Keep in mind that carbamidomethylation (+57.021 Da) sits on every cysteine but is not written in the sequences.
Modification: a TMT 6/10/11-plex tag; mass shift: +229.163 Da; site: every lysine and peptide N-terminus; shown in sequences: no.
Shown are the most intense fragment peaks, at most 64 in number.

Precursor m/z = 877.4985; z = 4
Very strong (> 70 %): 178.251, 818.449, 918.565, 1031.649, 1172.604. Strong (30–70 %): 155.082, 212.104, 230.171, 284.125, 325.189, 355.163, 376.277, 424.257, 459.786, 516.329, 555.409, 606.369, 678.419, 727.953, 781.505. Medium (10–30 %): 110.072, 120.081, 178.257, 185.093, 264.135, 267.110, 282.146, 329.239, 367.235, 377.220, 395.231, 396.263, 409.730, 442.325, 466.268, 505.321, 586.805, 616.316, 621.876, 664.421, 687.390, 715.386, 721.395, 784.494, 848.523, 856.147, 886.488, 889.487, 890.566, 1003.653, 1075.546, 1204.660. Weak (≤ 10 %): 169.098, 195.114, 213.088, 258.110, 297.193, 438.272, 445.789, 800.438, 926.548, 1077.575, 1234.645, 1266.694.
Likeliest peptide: VLLPEHIPNIVIQSSPPSLAPGEAPDTEK
Reliability: very strong, 99%
Calculated monoisotopic mass: 3505.9438 Da
Precursor mass error: +6.0 ppm
Intensity explained: 82%
Observed mass: 3505.965 Da
Interpreted peaks: y1 376.277, y2 505.321, y3 606.369, y4 721.395, y5 818.449, y5++ 409.730, y6 889.487, y8 1075.546, y9 1172.604, y9++ 586.805, b1 329.239, b2 442.325, b3 555.409, b5 781.505, b6 918.565, b6++ 459.786, b7 1031.649, b7++ 516.329, b9++ 621.876, b10++ 678.419, b11++ 727.953, b12++ 784.494, b13++ 848.523, y5-H2O 800.438, b15-H2O++ 926.548, a6 890.566, a7 1003.653, internal PG 155.082, internal AP 169.098, internal SP 185.093, internal PP 195.114, internal PN 212.104, internal PD 213.088, internal GEA 258.110, internal SPP-H2O 264.135, internal EH 267.110, internal SPP 282.146, internal PGE 284.125, internal IPN 325.189, internal APGE 355.163, internal PPSL 395.231, internal PNIV 424.257, internal IPNI 438.272, internal PPSLA 466.268, Imm-H 110.072, whole tag 230.171

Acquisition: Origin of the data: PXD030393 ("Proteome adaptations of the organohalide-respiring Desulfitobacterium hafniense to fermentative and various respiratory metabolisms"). The sample was taken from Desulfitobacterium hafniense DCB-2. Sample conditions: strain: DCB-2; material: cells; extract: OFF-Gel peptide fraction; fraction: 02. Enzyme used for proteolysis: trypsin. For these measurements the instrument was Orbitrap Fusion Lumos and fragmentation was done by HCD.